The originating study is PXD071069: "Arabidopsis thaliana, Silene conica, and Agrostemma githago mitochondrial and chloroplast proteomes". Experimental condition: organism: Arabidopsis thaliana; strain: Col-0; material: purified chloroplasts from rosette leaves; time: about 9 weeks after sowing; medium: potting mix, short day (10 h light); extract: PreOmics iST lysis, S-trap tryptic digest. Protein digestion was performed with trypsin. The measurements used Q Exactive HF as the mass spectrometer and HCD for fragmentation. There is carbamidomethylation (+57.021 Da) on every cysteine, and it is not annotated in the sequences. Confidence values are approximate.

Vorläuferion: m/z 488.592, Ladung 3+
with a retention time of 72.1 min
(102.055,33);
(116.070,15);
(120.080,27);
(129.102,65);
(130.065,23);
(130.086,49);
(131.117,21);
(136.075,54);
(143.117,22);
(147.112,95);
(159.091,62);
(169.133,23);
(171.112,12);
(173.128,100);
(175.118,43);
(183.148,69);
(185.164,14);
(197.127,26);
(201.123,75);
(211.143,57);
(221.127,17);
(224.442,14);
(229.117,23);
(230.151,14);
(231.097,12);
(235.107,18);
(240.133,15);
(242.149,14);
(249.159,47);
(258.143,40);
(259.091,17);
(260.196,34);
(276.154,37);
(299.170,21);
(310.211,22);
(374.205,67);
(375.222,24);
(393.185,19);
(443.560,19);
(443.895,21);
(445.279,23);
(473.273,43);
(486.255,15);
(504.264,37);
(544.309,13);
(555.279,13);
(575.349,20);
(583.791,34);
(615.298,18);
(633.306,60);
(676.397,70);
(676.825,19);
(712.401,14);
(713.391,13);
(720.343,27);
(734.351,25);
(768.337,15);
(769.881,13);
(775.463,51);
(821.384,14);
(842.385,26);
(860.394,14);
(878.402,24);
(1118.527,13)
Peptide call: VPLYIGSTEEVEK
Conf.: 0.99
PTMs: none
Formula: C66H106N14O23
Monoisotopic mass: 1462.7555 Da
Bonds covered: 11 of 12
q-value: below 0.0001
Measured neutral mass: 1462.754 Da
Peak annotations: y1 at 147.112 | PLY internal at 374.205 | y1-H2O at 129.102 | y5 at 633.306 | immonium Y at 136.075 | y1-NH3 at 130.086 | b4 at 473.273 | y2-H2O at 258.143 | y4 at 504.264 | y2 at 276.154 | immonium E at 102.055 | b2 at 197.127 | y6 at 734.351 | y3 at 375.222 | y8 at 878.402 | a2 at 169.133 | a4 at 445.279 | b3 at 310.211 | y5-H2O at 615.298 | y4-H2O at 486.255 | y8-H2O at 860.394 | b7-H2O at 712.401 | y7 at 821.384 | PLYIG internal at 544.309